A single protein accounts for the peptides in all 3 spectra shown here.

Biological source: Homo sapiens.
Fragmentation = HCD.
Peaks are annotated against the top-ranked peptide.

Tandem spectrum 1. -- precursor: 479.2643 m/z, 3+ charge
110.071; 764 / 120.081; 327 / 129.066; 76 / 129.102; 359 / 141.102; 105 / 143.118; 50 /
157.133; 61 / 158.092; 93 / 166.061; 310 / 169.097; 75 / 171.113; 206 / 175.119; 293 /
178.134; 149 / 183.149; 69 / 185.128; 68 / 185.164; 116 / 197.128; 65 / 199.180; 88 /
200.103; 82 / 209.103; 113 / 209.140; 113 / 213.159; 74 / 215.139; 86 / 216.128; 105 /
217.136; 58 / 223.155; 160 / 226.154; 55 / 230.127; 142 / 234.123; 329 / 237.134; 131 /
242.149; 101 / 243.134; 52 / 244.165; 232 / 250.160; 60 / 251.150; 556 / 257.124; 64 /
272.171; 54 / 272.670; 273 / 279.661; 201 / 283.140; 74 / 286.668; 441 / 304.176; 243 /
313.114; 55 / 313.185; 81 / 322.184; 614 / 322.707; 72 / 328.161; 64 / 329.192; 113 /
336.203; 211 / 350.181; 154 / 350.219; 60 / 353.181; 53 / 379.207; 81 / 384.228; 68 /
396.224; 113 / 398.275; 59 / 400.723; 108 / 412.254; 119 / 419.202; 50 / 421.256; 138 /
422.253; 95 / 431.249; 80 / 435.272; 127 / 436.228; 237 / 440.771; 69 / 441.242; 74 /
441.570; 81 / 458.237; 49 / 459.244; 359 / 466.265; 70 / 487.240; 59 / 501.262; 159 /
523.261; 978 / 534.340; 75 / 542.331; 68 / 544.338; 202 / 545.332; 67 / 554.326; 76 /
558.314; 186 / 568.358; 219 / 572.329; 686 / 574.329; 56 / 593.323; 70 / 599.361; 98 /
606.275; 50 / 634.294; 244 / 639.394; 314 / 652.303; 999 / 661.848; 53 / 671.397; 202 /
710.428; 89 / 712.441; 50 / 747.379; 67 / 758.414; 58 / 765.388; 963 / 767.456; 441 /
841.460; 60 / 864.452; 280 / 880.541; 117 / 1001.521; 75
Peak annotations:
175.119	y1 +R
379.207	y3 +GF
436.228	y4 +G
523.261	y5 +S
652.303	y6 +E
765.388	y7 +L
864.452	y8 +V
1001.521	y9 +H
501.262	y9^2+
593.323	y11^2+ +AL
661.848	y12^2+ +H
441.570	y12^3+
251.150	b2 +IH
322.184	b3 +A
435.272	b4 +L
572.329	b5 +H
286.668	b5^2+
671.397	b6 +V
336.203	b6^2+
158.092	y1-NH3
419.202	y4-NH3
634.294	y6-H2O
747.379	y7-H2O
304.176	b3-H2O
223.155	a2
544.338	a5
157.133	int. AL-CO
185.128	int. AL
185.164	int. VL-CO
209.103	int. HA
209.140	int. HV-CO
213.159	int. VL
215.139	int. LE-CO
237.134	int. HV
243.134	int. LE
350.219	int. LHV
421.256	int. ALHV
459.244	int. HALH
110.071	immonium H
120.081	immonium F
Likeliest peptide: IHALHVLESGGFR
Match confidence: very high
Alternative assignments: nothing close

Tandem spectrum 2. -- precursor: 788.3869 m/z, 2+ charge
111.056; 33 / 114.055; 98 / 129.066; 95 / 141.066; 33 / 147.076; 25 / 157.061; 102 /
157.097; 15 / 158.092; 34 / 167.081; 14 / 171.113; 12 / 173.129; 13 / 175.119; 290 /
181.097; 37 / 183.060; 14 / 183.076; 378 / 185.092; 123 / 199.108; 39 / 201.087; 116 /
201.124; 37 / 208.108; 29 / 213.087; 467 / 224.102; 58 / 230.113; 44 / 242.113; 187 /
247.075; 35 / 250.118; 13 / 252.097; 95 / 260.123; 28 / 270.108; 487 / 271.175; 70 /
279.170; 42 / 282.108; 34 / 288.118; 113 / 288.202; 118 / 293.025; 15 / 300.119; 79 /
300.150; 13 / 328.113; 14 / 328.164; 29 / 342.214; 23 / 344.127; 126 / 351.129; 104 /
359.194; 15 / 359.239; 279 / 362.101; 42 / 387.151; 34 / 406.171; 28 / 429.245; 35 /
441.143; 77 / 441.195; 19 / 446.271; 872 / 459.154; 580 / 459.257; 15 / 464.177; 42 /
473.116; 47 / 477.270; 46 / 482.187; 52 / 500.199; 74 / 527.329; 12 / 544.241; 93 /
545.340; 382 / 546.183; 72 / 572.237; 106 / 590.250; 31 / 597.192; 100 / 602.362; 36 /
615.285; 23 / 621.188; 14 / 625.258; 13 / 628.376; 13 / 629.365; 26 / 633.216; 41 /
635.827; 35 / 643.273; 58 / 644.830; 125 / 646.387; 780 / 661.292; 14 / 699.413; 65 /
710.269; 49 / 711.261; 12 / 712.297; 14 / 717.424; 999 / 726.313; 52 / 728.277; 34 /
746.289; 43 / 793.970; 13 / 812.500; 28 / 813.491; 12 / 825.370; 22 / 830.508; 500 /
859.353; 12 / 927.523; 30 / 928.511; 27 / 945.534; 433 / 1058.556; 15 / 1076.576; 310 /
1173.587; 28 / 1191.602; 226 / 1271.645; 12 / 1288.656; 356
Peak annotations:
175.119	y1 +R
288.202	y2 +L
359.239	y3 +A
446.271	y4 +S
545.340	y5 +V
646.387	y6 +T
717.424	y7 +A
830.508	y8 +L
945.534	y9 +D
1076.576	y10 +M
1191.602	y11 +D
1288.656	y12 +P
644.830	y12^2+
114.055	b1 +[Acetyl]-A
201.087	b2 +S
288.118	b3 +S
500.199	b5 +PD
859.353	b8 +MDL
158.092	y1-NH3
271.175	y2-NH3
342.214	y3-NH3
429.245	y4-NH3
527.329	y5-H2O
628.376	y6-H2O
629.365	y6-NH3
699.413	y7-H2O
812.500	y8-H2O
927.523	y9-H2O
928.511	y9-NH3
1058.556	y10-H2O
1173.587	y11-H2O
635.827	y12-H2O^2+
183.076	b2-H2O
270.108	b3-H2O
482.187	b5-H2O
260.123	a3
157.097	int. SP-CO
167.081	int. SP-H2O
173.129	int. TV-CO
185.092	int. SP
201.124	int. TV
213.087	int. PD
247.075	int. DM
282.108	int. SPD-H2O
300.119	int. SPD
344.127	int. PDM
359.194	int. ATVS
362.101	int. DMD
387.151	int. SSPD
459.154	int. PDMD
572.237	int. PDMDL
643.273	int. PDMDLA
Likeliest peptide: [Acetyl]-ASSPDMDLATVSALR
Match confidence: very high
Alternative assignments: nothing close

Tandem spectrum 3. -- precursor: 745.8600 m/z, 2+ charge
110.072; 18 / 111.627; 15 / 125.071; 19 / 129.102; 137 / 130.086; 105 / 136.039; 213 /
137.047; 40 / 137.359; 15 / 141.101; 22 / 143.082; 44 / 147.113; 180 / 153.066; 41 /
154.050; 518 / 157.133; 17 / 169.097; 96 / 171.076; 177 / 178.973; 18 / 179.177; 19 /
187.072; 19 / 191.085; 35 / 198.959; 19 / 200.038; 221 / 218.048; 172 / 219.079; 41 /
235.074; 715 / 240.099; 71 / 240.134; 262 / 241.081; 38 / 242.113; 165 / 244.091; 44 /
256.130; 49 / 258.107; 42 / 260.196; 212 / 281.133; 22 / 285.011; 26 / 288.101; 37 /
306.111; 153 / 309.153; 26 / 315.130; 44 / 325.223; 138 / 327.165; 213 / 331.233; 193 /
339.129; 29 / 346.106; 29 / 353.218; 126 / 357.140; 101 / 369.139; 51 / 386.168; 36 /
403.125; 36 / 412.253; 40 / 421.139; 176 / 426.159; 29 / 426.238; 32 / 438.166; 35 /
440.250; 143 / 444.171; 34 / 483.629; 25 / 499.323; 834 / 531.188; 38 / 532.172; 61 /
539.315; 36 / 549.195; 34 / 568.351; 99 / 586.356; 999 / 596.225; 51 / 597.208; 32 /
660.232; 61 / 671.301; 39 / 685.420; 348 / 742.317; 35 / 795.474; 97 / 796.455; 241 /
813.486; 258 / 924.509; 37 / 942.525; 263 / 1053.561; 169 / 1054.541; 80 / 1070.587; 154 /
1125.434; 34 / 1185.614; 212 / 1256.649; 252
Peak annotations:
147.113	y1 +K
260.196	y2 +I
331.233	y3 +A
499.323	y5 +PA
586.356	y6 +S
685.420	y7 +V
813.486	y8 +Q
942.525	y9 +E
1070.587	y10 +Q
1185.614	y11 +D
1256.649	y12 +A
235.074	b2 +SM[Oxidation]
306.111	b3 +A
421.139	b4 +D
549.195	b5 +Q
129.102	y1-H2O
130.086	y1-NH3
568.351	y6-H2O
795.474	y8-H2O
796.455	y8-NH3
924.509	y9-H2O
1053.561	y10-NH3
171.076	b2-CH4SO
242.113	b3-CH4SO
288.101	b3-H2O
357.140	b4-CH4SO
403.125	b4-H2O
531.188	b5-H2O
532.172	b5-NH3
660.232	b6-H2O
141.101	int. PA-CO
143.082	int. AA
169.097	int. PA
187.072	int. AD
191.085	int. M[Oxidation]A-CO
219.079	int. M[Oxidation]A
240.099	int. QE-H2O
240.134	int. PAA
244.091	int. DQ
256.130	int. SPA
258.107	int. QE
315.130	int. ADQ
327.165	int. SPAA
353.218	int. PAAI
386.168	int. QEQ
444.171	int. ADQE
Likeliest peptide: SM[Oxidation]ADQEQVSPAAIK
Match confidence: very high
Alternative assignments: nothing close

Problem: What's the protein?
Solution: Pyrroline-5-carboxylate reductase 1, mitochondrial (PYCR1, P32322).

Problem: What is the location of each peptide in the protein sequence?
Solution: ASSPDMDLATVSALR (32-46), IHALHVLESGGFR (239-251), SMADQEQVSPAAIK (270-283).

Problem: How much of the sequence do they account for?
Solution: They cover 42 of 319 residues (13%).